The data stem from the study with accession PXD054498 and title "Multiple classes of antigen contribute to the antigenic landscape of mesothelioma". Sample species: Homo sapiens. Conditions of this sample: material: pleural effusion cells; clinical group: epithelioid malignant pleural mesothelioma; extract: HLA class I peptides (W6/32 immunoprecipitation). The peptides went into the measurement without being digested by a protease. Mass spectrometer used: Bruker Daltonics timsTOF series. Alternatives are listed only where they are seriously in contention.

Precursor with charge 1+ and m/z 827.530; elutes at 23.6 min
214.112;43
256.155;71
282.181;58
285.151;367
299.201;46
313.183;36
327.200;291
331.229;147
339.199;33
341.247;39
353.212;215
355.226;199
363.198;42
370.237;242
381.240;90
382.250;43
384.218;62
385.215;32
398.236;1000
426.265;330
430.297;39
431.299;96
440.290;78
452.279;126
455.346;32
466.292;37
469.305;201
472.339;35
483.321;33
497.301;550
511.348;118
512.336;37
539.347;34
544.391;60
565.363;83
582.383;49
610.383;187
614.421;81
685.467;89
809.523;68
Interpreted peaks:
  331.229 y3 +LKA
  430.297 y4 +V
  614.421 y6 +AL
  214.112 b3 +AAA
  285.151 b4 +A
  398.236 b5 +L
  497.301 b6 +V
  610.383 b7 +L
  370.237 a5
  469.305 a6
  582.383 a7
  809.523 p-H2O
  327.200 internal AAAL
  341.247 internal VLK
  355.226 internal AALV
Candidate peptides:
1) AAAALVLKA (firm, 99%)
Modifications: none; Formula: C38H70N10O10; Intensity explained: 65%; Bond coverage: 5 of 8; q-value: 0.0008; Protein's organism: Homo sapiens; Precursor neutral mass: 826.523 Da; Order taken from the database: K8-A9